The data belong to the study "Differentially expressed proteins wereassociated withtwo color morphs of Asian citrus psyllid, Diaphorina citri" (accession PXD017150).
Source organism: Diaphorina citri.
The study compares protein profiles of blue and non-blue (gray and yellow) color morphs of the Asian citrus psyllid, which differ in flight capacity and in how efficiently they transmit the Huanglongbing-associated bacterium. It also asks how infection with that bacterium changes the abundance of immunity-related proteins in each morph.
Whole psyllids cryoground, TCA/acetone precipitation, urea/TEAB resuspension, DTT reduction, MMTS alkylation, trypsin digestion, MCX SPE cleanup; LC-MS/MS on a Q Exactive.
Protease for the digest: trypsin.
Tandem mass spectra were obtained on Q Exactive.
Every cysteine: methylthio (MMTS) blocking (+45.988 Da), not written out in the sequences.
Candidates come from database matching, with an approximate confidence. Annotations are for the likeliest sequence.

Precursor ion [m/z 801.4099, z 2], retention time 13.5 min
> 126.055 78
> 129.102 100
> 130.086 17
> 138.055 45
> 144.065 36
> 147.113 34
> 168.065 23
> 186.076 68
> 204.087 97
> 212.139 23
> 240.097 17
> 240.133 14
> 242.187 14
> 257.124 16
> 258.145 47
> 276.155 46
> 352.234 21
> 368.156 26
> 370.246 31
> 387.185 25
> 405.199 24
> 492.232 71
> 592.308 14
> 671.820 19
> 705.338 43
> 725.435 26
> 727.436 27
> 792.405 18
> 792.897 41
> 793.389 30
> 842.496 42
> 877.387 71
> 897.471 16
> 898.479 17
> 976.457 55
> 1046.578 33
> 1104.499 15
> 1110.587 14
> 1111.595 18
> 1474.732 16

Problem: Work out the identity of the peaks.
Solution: y1-H2O (129.102), y1-NH3 (130.086), y1 (147.113), b2 (242.187), int(QQ) (257.124), y2-H2O (258.145), y2 (276.155), b3-H2O (352.234), b3 (370.246), y3-H2O (387.185), y3 (405.199), y4 (492.232), y12-H2O++ (671.820), y6 (705.338), b6 (725.435), prec-H2O++ (792.405), prec-NH3++ (792.897), y8 (877.387), b8 (897.471), b8 13C (898.479), y9 (976.457), y10 (1104.499), b10 (1110.587), b10 13C (1111.595)

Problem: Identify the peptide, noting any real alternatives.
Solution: KLQQQVGDNVSEEK
Match confidence: 99%